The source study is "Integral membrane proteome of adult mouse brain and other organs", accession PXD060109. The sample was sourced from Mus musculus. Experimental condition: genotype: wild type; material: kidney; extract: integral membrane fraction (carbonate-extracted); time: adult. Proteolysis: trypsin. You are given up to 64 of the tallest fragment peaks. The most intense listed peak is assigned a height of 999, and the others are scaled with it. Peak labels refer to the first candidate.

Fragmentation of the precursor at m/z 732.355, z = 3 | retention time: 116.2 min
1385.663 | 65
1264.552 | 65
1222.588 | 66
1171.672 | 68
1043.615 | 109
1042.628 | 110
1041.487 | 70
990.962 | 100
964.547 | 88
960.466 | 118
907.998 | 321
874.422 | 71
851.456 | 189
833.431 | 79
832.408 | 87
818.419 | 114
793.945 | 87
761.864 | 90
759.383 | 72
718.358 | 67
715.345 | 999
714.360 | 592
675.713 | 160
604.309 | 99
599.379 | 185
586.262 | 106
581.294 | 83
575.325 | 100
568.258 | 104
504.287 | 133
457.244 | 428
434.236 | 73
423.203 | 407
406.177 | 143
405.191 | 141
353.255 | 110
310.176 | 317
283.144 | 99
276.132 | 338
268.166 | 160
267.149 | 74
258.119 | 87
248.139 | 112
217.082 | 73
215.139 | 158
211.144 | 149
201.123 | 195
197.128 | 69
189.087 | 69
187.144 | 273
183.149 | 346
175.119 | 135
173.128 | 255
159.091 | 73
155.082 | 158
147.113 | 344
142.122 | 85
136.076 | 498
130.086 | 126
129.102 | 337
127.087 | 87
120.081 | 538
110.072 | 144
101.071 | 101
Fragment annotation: -
Best hit: no peptide assigned
Precursor neutral mass: 2194.043 Da